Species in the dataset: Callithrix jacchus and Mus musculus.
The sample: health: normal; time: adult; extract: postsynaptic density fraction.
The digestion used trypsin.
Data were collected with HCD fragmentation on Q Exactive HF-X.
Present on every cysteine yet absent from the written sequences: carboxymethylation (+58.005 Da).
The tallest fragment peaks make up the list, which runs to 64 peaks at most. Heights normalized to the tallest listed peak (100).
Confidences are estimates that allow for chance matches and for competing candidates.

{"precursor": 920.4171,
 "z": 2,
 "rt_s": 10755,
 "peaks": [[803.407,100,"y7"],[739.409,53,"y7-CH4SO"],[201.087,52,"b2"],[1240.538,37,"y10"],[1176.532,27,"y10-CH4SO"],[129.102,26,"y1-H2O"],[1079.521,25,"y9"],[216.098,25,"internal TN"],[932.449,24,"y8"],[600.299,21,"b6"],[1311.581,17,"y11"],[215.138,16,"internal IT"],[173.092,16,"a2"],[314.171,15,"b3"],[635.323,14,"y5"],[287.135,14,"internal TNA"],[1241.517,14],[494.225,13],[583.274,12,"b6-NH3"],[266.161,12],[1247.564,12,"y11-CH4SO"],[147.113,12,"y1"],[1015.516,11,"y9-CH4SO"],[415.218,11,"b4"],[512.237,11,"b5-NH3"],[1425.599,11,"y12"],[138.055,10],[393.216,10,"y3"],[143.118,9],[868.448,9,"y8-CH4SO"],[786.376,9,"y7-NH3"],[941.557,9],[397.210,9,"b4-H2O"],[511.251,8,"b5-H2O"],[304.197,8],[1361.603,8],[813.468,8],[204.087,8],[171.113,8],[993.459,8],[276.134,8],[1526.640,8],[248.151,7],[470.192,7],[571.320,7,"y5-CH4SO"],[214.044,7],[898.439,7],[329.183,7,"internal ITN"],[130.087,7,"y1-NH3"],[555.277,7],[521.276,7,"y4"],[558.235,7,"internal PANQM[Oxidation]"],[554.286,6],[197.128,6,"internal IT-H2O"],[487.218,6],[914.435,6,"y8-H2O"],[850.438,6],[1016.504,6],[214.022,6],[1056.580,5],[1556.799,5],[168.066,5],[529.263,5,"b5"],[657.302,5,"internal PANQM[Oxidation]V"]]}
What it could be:
- AEITNACFEPANQM[Oxidation]VK (almost certain)
Molecular formula: C77H122N20O28S2; Theoretical neutral mass: 1838.8179 Da; Explained intensity: 76%; Bonds covered: 12 of 15; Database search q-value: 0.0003; Neutral mass: 1838.820 Da; Peptide ends: one end was not made by the enzyme; Stretches of unproven order: A1-E2, P10-A11, M14-V15